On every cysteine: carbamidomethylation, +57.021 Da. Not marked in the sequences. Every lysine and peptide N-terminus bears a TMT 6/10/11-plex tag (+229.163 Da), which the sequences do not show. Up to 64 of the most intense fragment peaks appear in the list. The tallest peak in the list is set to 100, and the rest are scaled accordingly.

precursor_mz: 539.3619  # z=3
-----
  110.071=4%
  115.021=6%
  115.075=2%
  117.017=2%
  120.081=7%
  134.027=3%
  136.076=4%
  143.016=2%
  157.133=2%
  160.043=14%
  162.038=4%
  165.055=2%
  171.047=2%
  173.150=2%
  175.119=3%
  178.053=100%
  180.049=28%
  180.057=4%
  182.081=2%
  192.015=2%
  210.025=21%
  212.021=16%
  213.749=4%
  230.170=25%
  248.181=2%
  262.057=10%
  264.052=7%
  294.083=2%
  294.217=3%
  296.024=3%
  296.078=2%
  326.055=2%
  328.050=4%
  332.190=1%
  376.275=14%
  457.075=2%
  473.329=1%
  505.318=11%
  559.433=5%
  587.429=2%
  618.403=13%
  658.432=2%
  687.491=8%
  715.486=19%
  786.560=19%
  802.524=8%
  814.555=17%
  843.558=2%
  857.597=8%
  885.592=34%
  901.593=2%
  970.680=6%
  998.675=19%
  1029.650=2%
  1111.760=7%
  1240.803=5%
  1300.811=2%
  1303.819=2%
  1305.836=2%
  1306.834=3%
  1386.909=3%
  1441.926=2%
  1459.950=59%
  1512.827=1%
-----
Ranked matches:
1) KQVAIIEK (secure)
Share of listed intensity explained: 39%
Backbone bonds with an ion: 7 of 7
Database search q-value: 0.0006
Protein's organism: Homo sapiens
Precursor neutral mass: 1615.064 Da
Order not fixed by the main ion series: none
Matched peaks: y1 = 376.275, y2 = 505.318, y3 = 618.403, y5 = 802.524, y6 = 901.593, y7 = 1029.650, b1 = 587.429, b1++ = 294.217, b2 = 715.486, b3 = 814.555, b4 = 885.592, b5 = 998.675, b6 = 1111.760, b7 = 1240.803, a1 = 559.433, a2 = 687.491, a3 = 786.560, a4 = 857.597, a5 = 970.680, intact tag = 230.170

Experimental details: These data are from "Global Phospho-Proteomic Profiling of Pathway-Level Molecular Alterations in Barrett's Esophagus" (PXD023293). Origin (species): Homo sapiens. Proteolytic enzyme: trypsin. The instrument in this experiment was Q Exactive HF-X. Fragments with a clear isotope pattern were recalculated as singly charged ions.